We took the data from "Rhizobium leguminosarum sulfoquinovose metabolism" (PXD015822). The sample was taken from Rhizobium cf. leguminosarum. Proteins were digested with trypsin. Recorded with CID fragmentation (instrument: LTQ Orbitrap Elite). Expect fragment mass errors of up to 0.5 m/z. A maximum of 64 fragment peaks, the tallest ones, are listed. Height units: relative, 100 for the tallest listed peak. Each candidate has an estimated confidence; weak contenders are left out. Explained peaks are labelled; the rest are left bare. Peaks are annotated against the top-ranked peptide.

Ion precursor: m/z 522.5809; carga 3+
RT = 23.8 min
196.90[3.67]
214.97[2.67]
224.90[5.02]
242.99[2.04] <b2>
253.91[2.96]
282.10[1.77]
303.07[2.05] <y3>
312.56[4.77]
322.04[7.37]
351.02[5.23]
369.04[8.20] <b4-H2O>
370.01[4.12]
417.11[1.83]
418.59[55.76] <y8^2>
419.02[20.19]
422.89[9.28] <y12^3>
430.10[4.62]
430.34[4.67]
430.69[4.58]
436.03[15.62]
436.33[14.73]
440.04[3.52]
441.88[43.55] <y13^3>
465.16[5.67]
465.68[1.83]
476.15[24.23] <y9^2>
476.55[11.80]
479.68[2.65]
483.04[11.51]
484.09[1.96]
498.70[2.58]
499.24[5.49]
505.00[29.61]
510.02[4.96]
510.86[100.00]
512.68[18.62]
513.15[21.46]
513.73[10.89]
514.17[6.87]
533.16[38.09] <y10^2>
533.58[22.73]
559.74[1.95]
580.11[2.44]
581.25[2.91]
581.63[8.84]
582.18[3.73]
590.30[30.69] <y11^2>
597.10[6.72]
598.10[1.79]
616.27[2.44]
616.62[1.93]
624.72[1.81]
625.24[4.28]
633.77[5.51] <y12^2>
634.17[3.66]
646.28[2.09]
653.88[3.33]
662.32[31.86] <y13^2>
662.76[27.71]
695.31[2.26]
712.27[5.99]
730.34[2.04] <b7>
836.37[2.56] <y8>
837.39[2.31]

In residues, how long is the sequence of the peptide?
The peptide has 15 residues.

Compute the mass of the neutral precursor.
1564.721 Da; that is (m/z − 1.00728) times 3.

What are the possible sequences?
ELGSNNDPDAIHAGR
Confidence: very strong